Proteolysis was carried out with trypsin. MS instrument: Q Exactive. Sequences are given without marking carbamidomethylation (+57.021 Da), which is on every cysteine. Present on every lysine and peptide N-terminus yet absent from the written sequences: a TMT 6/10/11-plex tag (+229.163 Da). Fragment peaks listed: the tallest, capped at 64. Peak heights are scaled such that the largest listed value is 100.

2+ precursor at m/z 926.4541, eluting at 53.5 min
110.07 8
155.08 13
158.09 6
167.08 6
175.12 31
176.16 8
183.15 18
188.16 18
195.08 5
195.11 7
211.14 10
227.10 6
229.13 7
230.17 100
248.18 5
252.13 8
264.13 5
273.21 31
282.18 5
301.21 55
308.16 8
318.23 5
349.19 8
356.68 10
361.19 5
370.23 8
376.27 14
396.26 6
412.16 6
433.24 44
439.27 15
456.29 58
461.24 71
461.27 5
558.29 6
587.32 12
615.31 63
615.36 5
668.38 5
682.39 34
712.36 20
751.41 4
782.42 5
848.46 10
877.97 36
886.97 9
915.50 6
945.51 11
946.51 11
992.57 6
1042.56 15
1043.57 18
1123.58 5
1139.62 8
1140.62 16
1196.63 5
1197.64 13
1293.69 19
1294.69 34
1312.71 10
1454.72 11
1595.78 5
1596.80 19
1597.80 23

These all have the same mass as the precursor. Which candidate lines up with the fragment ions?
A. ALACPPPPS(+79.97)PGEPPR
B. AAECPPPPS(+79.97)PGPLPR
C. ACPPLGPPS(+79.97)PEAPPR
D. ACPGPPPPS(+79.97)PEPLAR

Pick D, ACPGPPPPS(+79.97)PEPLAR. Per candidate, the matched b and y ions number 2 for A, 2 for B, 4 for C and 8 for D.

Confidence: near certain
Assignments: 175.12 y1+, 456.29 y4+, 682.39 y6+, 301.21 b1+, 461.24 b2+, 558.29 b3+, 615.31 b4+, 712.36 b5+, 158.09 y1-NH3+, 229.13 y2-NH3+, 439.27 y4-NH3+, 751.41 y7-H3PO4+, 848.46 y8-H3PO4+, 945.51 y9-H3PO4+, 1042.56 y10-H3PO4+, 1139.62 y11-H3PO4+, 1196.63 y12-H3PO4+, 1293.69 y13-H3PO4+, 273.21 a1+, 433.24 a2+, 587.32 a4+, 155.08 int. PG, 183.15 int. PL-CO, 195.11 int. PP, 211.14 int. PL, 227.10 int. PE, 252.13 int. PGP, 282.18 int. PLA, 349.19 int. PGPP, 412.16 int. CPGP, 230.17 cleaved tag, 946.51 y9-H3PO4+ isotope, 1043.57 y10-H3PO4+ isotope